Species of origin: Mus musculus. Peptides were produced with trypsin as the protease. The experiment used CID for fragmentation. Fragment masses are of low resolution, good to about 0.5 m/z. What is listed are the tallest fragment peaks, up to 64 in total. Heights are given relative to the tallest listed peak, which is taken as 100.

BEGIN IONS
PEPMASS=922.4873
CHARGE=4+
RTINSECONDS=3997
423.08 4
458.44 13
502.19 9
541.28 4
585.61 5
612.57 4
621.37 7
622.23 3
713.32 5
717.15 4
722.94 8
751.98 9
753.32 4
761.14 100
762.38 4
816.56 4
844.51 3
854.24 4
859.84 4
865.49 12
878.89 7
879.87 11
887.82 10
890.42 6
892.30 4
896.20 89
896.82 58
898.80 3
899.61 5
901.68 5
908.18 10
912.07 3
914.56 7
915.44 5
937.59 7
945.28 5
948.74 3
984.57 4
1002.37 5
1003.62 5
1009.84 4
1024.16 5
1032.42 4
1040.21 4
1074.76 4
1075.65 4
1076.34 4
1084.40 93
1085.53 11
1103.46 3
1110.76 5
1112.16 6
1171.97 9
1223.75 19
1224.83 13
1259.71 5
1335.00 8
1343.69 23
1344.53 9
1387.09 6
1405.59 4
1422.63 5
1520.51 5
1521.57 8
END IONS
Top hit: (tmt)-SVVESIASPAAPNK(tmt)EDIPPSAENANSTTLYR
How sure: 0.90
Modified residues: a TMT 6/10/11-plex tag on the N-terminus and a TMT 6/10/11-plex tag on K14
Error: -0.1 ppm
Matched intensity: 55%
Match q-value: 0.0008
Protein: Serine/threonine-protein kinase PAK 3 (Pak3, Q61036)
Residues: 220-250
Protein's organism: Mus musculus
Residues whose order the peaks leave open: S1-I6, P9-I17, P18-R31
Annotation: b7²⁺ (458.44); b5-H2O (713.32); y14²⁺ (761.14); b6 (844.51); y23³⁺ (896.20); b14-H2O²⁺ (896.82); b8-H2O (984.57); b17²⁺ (1084.40); y20²⁺ or b11-H2O (1223.75); y23-NH3²⁺ (1335.00); y13-H2O (1405.59)